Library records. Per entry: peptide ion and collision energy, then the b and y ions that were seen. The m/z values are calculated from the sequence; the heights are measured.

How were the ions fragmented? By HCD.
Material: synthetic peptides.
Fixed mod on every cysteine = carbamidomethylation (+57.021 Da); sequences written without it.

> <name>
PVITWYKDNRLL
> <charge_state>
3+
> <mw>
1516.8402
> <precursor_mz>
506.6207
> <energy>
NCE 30
#mz	abundance	label
132.102	46	y1
197.128	46	b2
245.186	17	y2
310.213	9	b3
379.730	12	y6²⁺
401.287	2	y3
411.260	7	b4
461.261	12	y7²⁺
502.266	5	b8²⁺
515.330	32	y4
554.301	31	y8²⁺
597.340	4	b5
604.825	64	y9²⁺
630.357	47	y5
661.367	100	y10²⁺
693.880	11	b11²⁺
710.901	57	y11²⁺
758.452	38	y6
921.515	29	y7
1107.595	10	y8
1208.642	7	y9

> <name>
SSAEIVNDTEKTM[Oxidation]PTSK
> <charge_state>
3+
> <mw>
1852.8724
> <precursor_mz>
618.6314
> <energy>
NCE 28
#mz	abundance	label
147.113	3	y1
175.071	27	b2
234.145	5	y2
246.108	7	b3
375.151	19	b4
404.715	1	y7²⁺
432.245	14	y4
488.235	5	b5
519.760	5	y9²⁺
577.274	7	y10²⁺
579.281	3	y5
634.295	43	y11²⁺
680.328	7	y6
683.830	100	y12²⁺
740.372	93	y13²⁺
804.893	65	y14²⁺
808.423	21	y7
840.411	71	y15²⁺
883.927	8	y16²⁺
937.466	4	y8
1038.514	4	y9
1153.541	4	y10
1267.583	7	y11
1366.652	2	y12

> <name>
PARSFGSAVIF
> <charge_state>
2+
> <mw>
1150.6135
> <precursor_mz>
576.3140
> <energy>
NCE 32
#mz	abundance	label
166.086	15	y1
279.170	19	y2
352.180	4	b7²⁺
387.698	25	b8²⁺
437.233	7	b9²⁺
559.299	1	b5
616.320	1	b6
703.352	7	b7
774.389	74	b8
873.458	100	b9
986.542	10	b10

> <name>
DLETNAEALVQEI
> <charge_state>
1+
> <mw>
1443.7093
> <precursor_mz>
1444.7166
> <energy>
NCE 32
#mz	abundance	label
132.102	10	y1
229.118	19	b2
358.161	35	b3
389.203	19	y3
459.209	19	b4
488.271	6	y4
573.251	16	b5
644.289	88	b6
773.331	48	b7
844.368	100	b8
957.452	60	b9
1056.521	15	b10

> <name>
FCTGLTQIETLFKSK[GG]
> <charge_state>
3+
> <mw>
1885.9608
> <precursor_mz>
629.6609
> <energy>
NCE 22
#mz	abundance	label
261.156	10	y1
308.106	32	b2
348.188	8	y2
368.721	6	y5²⁺
409.154	6	b3
419.245	12	y6²⁺
476.283	20	y3
483.766	10	y7²⁺
540.308	10	y8²⁺
579.260	20	b5
623.351	100	y4
654.862	8	y10²⁺
680.307	6	b6
736.435	27	y5
739.914	13	y12²⁺
790.438	61	y13²⁺
808.366	35	b7
837.483	62	y6
870.453	8	y14²⁺
921.450	16	b8
966.525	34	y7
1050.492	9	b9
1079.609	7	y8
1151.540	12	b10